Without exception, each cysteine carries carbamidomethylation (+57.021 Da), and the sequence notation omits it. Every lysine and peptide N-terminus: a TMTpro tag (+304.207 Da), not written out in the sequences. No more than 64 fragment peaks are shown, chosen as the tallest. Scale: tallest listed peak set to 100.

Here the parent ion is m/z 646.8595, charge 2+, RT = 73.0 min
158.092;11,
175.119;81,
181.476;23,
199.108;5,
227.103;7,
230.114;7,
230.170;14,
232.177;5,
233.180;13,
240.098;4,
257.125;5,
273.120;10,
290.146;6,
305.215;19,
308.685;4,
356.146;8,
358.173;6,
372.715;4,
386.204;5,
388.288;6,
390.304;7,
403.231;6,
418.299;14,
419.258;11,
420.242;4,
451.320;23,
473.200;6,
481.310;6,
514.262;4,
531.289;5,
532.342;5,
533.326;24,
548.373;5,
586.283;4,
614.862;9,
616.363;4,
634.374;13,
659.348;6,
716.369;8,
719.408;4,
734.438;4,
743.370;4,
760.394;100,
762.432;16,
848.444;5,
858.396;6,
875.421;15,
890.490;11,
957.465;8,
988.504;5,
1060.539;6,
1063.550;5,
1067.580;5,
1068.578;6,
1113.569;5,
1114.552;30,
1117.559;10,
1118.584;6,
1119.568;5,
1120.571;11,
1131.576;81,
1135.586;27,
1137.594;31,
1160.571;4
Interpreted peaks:
175.119 y1
290.146 y2
403.231 y3
531.289 y4
659.348 y5
760.394 y6
875.421 y7
418.299 b1
533.326 b2
634.374 b3
762.432 b4
890.490 b5
158.092 y1-17
273.120 y2-17
386.204 y3-17
514.262 y4-17
743.370 y6-17
858.396 y7-17
616.363 b3-18
390.304 a1
734.438 a4
230.114 internal-TQ
257.125 internal-QQ
358.173 internal-TQQ
473.200 internal-DTQQ
305.215 whole tag
Candidates, best first: {"IDTQQLDR": "high"}
Molecular formula: C48[13C]7H94N14[15N]2O19 | Calculated mass: 1291.7057 Da | Bonds covered: 7 of 7 | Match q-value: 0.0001 | Precursor neutral mass: 1291.704 Da | Stretches of unproven order: none

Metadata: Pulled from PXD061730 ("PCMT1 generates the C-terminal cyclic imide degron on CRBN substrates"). The study covers Homo sapiens and Mus musculus. Sample details: run type: fraction series; material: hippocampus; tmt channels: wild type and Crbn knockout mice (4 each); fraction: 14. The protease here was trypsin. MS2 spectra: HCD, acquired on Orbitrap Eclipse.